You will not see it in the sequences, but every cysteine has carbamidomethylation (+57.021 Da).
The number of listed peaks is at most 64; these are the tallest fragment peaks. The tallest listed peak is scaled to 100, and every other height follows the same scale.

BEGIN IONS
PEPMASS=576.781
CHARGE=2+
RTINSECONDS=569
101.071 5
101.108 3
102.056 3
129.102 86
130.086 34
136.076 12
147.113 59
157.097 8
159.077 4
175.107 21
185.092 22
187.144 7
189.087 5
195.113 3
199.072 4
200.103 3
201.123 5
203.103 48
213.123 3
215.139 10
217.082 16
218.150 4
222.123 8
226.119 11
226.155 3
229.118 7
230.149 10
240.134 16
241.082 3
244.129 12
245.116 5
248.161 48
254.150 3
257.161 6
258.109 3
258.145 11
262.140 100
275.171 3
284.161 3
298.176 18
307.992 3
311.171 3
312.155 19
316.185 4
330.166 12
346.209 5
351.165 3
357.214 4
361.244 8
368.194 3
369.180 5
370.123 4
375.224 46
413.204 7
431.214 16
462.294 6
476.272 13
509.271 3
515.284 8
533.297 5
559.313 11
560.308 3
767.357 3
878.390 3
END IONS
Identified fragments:
| m/z | ion |
|---|---|
| 147.113 | y1 |
| 275.171 | y2 |
| 346.209 | y3 |
| 509.271 | y4 |
| 767.357 | y6 |
| 258.145 | b2 |
| 878.390 | b7 |
| 129.102 | y1-H2O |
| 130.086 | y1-NH3 |
| 257.161 | y2-H2O |
| 240.134 | b2-H2O |
| 368.194 | b3-H2O |
| 369.180 | b3-NH3 |
| 102.056 | a1 |
| 230.149 | a2 |
| 101.071 | immonium Q |
| 101.108 | immonium K |
| 136.076 | immonium Y |
Candidate sequences:
1) EKQEEYAQK, almost certain
Chemical formula: C49H77N13O19
Monoisotopic mass: 1151.5459 Da
Explained intensity: 33%
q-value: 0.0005
Protein match: La protein homolog (La, P40796)
Residues: 234-242
Measured neutral mass: 1151.547 Da

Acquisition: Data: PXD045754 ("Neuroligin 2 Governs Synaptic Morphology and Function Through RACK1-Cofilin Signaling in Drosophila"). organism=Drosophila melanogaster. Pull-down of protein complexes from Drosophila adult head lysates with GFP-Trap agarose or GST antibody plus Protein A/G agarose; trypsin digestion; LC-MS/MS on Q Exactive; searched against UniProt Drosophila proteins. The sample: extract: affinity pull-down. The digesting enzyme was trypsin. Precursors were fragmented using HCD; instrument: Q Exactive.